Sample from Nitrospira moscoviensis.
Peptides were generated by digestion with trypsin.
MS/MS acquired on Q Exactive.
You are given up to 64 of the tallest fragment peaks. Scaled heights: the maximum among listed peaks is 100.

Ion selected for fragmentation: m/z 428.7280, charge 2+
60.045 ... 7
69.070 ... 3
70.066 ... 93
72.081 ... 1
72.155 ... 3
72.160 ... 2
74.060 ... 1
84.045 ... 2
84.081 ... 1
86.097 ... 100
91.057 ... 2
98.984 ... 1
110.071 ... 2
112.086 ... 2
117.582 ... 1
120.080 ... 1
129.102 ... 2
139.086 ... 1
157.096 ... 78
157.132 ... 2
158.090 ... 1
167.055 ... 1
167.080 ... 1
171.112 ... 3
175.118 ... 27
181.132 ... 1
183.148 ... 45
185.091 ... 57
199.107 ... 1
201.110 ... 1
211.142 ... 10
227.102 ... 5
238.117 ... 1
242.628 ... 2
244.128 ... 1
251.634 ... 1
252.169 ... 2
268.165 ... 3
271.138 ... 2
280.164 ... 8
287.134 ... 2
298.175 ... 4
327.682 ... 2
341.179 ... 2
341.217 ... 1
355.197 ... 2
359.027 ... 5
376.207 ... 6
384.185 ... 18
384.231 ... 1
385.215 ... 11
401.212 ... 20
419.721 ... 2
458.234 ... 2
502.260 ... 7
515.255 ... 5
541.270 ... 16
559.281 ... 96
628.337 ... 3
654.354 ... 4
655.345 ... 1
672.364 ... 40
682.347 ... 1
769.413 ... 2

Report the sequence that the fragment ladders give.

The 2+ precursor ion, m/z 428.7280, has neutral mass 855.441 Da.

From the C-terminus, the y series, with water plus one proton (19.018) as its origin:
y1 175.118: +156.100 = R
y3 401.212: +226.094 = tentatively E + P, order unknown
y4 502.260: +101.048 = T
y5 559.281: +57.021 = G
y6 672.364: +113.083 = L/I
y7 769.413: +97.049 = P
What is left from the last y ion to MH+: 87.04 = S

The b ladder begins at 1.007 (a proton) and is read from the N-terminus:
b2 185.091: +184.084 = tentatively P + S, order unknown
b3 298.175: +113.084 = L/I
b4 355.197: +57.022 = G

The steps fix SPLGT(226.094 Da)R, where a mass stands for residues that they leave open. L = Leu or Ile.

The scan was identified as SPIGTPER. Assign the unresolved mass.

PE weighs 226.095, for the gap of 226.094.
Calculated mass 855.445 Da; observed 855.441 Da.

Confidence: 0.99
Explained peaks: 175.118 -> y1+, 401.212 -> y3+, 502.260 -> y4+, 251.634 -> y4++, 559.281 -> y5+, 672.364 -> y6+, 769.413 -> y7+, 385.215 -> y7++, 185.091 -> b2+, 298.175 -> b3+, 355.197 -> b4+, 158.090 -> y1-NH3+, 287.134 -> y2-NH3+, 384.185 -> y3-NH3+, 242.628 -> y4-H2O++, 541.270 -> y5-H2O+, 271.138 -> y5-H2O++, 654.354 -> y6-H2O+, 327.682 -> y6-H2O++, 376.207 -> y7-H2O++, 167.080 -> b2-H2O+, 280.164 -> b3-H2O+, 60.045 -> a1+, 157.096 -> a2+, 419.721 -> parent-H2O++, 171.112 -> int IG, 183.148 -> int PI-CO, 199.107 -> int TP, 211.142 -> int PI, 227.102 -> int PE, 268.165 -> int PIG, 70.066 -> imm. P, 74.060 -> imm. T, 84.045 -> imm. E-H2O, 86.097 -> imm. L/I, 112.086 -> imm. R-NH3